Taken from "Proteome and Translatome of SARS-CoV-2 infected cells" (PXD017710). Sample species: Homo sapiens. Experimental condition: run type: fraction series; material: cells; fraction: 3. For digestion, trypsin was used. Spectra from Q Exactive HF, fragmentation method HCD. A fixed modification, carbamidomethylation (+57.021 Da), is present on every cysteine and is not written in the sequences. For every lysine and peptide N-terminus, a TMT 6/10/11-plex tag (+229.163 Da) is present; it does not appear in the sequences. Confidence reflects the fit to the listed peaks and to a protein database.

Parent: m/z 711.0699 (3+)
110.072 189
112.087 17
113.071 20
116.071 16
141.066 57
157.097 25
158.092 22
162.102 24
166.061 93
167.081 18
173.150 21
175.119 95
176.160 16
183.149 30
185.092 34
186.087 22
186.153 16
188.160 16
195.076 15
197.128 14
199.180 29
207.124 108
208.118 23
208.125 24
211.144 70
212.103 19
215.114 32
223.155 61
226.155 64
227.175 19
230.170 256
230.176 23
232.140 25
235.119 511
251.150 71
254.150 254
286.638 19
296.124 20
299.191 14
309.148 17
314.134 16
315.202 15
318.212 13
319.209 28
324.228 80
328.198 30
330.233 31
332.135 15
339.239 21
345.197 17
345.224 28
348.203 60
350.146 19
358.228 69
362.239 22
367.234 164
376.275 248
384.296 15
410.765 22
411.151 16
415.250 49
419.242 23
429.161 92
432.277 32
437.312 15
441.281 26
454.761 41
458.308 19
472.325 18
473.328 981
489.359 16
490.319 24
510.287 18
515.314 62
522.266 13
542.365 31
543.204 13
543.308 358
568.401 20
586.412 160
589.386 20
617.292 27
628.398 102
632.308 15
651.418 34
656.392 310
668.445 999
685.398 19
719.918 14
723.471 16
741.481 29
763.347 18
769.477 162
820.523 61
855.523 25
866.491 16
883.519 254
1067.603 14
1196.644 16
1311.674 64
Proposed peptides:
  QGQIINPSEDPHLPK: 0.99
Error: +1.9 ppm; Share of listed intensity explained: 63%; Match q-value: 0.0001; Measured neutral mass: 2130.188 Da
Explained peaks: H immonium 110.072, internal-PS-CO 157.097, internal-GQ-CO 158.092, internal-PS-H2O 167.081, internal-LP-CO 183.149, internal-PS 185.092, internal-GQ 186.087, internal-II-CO 199.180, internal-PH-CO 207.124, internal-LP 211.144, internal-NP 212.103, internal-HL-CO 223.155, internal-II 227.175, cleaved tag 230.170, internal-PH 235.119, internal-HL 251.150, internal-PSE-H2O 296.124, internal-PSE 314.134, a1+ 330.233, internal-PHL 348.203, internal-DPH 350.146, b1+ 358.228, y4++ 362.239, y1+ 376.275, y5++ 410.765, b2+ 415.250, internal-PSED 429.161, y2+ 473.328, a3+ 515.314, b3+ 543.308, y3-H2O+ 568.401, y3+ 586.412, a4+ 628.398, b4+ 656.392, y4+ 723.471, a5+ 741.481, b5+ 769.477, y5+ 820.523, a6+ 855.523, b6-NH3+ 866.491, b6+ 883.519, b8+ 1067.603, b9+ 1196.644, b10+ 1311.674